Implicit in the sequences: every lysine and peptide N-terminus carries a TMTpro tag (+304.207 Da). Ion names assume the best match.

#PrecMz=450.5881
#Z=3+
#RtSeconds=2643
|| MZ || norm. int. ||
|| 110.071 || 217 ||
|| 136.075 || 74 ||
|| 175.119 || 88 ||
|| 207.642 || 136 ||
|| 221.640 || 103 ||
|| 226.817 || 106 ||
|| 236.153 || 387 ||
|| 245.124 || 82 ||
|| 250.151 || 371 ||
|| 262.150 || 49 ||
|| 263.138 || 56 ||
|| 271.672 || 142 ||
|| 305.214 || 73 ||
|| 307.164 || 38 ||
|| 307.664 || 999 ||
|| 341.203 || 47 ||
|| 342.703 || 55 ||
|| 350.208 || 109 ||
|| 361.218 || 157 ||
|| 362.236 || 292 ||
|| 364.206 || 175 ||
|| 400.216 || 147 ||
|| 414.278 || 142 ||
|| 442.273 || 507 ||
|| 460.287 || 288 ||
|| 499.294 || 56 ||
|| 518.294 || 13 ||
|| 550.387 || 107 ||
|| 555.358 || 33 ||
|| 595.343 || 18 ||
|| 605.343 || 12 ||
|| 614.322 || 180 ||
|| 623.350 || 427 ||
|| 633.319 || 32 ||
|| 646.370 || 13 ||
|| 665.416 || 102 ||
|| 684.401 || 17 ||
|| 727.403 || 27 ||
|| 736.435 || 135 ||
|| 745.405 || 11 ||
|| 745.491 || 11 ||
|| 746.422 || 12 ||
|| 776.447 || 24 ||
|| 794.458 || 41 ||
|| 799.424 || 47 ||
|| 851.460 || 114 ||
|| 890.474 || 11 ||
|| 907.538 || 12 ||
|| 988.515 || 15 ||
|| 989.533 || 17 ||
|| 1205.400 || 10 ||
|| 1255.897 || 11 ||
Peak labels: y1 175.119 | y2 262.150 | y3 361.218 | y4 460.287 | y5 623.350 | y6 736.435 | y7 851.460 | y8 988.515 | b1 362.236 | b2 499.294 | b2 2+ 250.151 | b3 614.322 | b3 2+ 307.664 | b4 727.403 | b4 2+ 364.206 | b5 890.474 | b6 989.533 | y2-NH3 245.124 | y4-H2O 442.273 | y4-H2O 2+ 221.640 | y5-H2O 605.343 | internal YV 263.138 | imm(H) 110.071 | imm(Y) 136.075 | tag ion 305.214
Leading candidate: GHDLYVVSR
Match confidence: confident, 99%
Alternative assignments: n/a
Modifications: only the fixed ones | Elemental formula: C54[13C]7H97N15[15N]2O17 | Monoisotopic mass: 1348.7424 Da | Error: +0.1 ppm | Source protein: Cell division inhibitor SULA (sulA, Q6ML18) | Position in protein: 24-32 | Measured neutral mass: 1348.742 Da | Stretches of unproven order: none

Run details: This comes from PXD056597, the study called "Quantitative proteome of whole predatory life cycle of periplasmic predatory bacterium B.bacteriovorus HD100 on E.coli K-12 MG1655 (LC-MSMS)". The sample is from Bdellovibrio bacteriovorus HD100. Conditions of this sample: strain: HD100 and K-12 MG1655; material: cell pellet; genotype: wild type; medium: Ca/HEPES buffer. The protein sample was treated with trypsin for digestion. The peptides were measured on Orbitrap Fusion Lumos.